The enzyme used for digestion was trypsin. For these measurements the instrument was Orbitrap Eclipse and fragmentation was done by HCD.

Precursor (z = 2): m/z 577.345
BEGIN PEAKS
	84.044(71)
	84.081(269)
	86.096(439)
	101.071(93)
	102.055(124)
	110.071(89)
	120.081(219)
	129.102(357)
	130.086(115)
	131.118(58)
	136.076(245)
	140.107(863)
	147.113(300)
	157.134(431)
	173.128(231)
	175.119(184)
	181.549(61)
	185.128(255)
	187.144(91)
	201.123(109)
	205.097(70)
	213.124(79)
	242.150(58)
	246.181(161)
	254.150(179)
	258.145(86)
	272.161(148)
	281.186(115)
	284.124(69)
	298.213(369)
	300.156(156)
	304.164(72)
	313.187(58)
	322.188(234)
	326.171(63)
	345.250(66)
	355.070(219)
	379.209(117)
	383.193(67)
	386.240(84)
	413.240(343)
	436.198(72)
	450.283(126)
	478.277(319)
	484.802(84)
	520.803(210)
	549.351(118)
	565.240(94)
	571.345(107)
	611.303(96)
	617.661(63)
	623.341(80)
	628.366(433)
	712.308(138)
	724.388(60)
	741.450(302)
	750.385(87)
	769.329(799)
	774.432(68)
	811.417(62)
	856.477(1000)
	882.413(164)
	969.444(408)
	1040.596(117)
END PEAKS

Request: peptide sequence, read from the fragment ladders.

The precursor is at m/z 577.345, its charge is 2+, and its neutral mass is 1152.675 Da.

y ladder as read from the C-terminus, with water plus a proton (19.018) as the base:
y1 147.113: +128.095 = K
y2 246.181: +99.068 = V
y3 345.250: +99.069 = V
y5 571.345: +226.095 = maybe E + P; order not shown
y6 628.366: +57.021 = G
y7 741.450: +113.084 = L/I
y8 856.477: +115.027 = D
y(n) 1040.596: +184.119 = maybe A + L/I; order not shown
MH+ - last y ion: 113.09 = L/I

From the N-terminus, the b series, with one proton (1.007) as its origin:
b(n) 298.213: +297.206 = a gap, left open
b(n) 413.240: +115.027 = D

The steps fix L(184.119 Da)DLG(226.095 Da)VVK, where a mass stands for residues that they leave open. Any L could be I.

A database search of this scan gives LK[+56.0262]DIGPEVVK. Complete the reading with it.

K[+56.0262] accounts for the 184.119 gap (calc. 184.121).
PE accounts for the 226.095 gap (calc. 226.095).
Calculated mass 1152.675 Da; observed 1152.675 Da.

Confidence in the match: probable
Fragment matches: 147.113 y1 +K, 246.181 y2 +V, 345.250 y3 +V, 571.345 y5 +PE, 628.366 y6 +G, 741.450 y7 +I, 856.477 y8 +D, 1040.596 y9 +K[+56.0262], 520.803 y9^2, 298.213 b2 +LK[+56.0262], 413.240 b3 +D, 129.102 y1-H2O, 130.086 y1-NH3, 281.186 b2-NH3, 284.124 int. GPE, 326.171 int. PEV, 383.193 int. DIGP, 84.044 imm(E-H2O), 84.081 imm(K-NH3), 86.096 imm(L/I), 102.055 imm(E)